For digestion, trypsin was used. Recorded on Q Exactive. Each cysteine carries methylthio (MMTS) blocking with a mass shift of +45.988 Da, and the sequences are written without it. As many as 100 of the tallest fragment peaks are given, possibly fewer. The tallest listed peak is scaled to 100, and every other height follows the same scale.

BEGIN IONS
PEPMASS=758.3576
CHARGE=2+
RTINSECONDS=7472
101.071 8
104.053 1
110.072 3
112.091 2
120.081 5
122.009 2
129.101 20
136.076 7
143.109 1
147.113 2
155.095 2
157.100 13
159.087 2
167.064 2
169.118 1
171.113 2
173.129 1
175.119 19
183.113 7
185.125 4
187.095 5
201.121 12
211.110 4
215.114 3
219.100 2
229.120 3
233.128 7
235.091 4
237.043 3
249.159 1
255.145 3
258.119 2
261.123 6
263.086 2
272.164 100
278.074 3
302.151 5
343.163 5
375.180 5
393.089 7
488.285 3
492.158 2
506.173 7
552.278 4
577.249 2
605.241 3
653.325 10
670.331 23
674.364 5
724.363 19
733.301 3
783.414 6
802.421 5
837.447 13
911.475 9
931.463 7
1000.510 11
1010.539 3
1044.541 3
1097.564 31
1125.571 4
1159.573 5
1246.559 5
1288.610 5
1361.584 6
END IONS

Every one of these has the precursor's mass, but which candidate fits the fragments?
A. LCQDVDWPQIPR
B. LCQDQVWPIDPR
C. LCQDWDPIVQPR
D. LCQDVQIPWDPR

Choice D (LCQDVQIPWDPR).

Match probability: 99%
Marked peaks:
y1: 175.119
y5: 670.331
y6: 783.414
y7: 911.475
y8: 1010.539
y9: 1125.571
b2: 263.086
b4: 506.173
b5: 605.241
b6: 733.301
y2-NH3: 255.145
a2: 235.091
a5: 577.249
immonium Q: 101.071
Likely also present: GVDCPYLATYVDR (2+), giving y4 552.278, y5 653.325, y6 724.363, y7 837.447, y8 1000.510, y9 1097.564, y10 1246.559, y11 1361.584